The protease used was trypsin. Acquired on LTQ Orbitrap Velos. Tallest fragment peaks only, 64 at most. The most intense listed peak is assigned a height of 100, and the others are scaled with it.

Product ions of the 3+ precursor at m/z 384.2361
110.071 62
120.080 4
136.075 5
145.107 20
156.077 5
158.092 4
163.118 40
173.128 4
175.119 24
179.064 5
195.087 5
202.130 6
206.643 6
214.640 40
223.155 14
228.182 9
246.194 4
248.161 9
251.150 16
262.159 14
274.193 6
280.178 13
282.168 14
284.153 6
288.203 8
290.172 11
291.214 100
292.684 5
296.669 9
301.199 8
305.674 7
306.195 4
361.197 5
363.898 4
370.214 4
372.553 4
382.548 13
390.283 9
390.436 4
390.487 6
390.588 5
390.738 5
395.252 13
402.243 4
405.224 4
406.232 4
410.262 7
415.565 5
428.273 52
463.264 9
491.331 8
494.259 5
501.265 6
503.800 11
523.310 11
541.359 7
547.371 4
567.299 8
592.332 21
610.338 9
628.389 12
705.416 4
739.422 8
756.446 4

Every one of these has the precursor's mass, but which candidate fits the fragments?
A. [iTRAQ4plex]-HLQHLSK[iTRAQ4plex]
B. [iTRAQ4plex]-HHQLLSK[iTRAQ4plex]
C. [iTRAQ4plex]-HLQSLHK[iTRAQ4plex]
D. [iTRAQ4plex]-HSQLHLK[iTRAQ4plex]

(C)
Matched b and y ions: 8 for A, 3 for B, 12 for C and 5 for D.

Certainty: confident, 99%
Peak labels:
* 291.214 = y1
* 428.273 = y2
* 214.640 = y2^2
* 541.359 = y3
* 628.389 = y4
* 756.446 = y5
* 282.168 = b1
* 395.252 = b2
* 523.310 = b3
* 262.159 = b3^2
* 610.338 = b4
* 305.674 = b4^2
* 410.262 = y2-H2O
* 739.422 = y5-NH3
* 370.214 = y5-NH3^2
* 592.332 = b4-H2O
* 296.669 = b4-H2O^2
* 705.416 = b5-H2O
* 223.155 = LH-CO internal
* 251.150 = LH internal
* 110.071 = imm(H)
* 145.107 = tag ion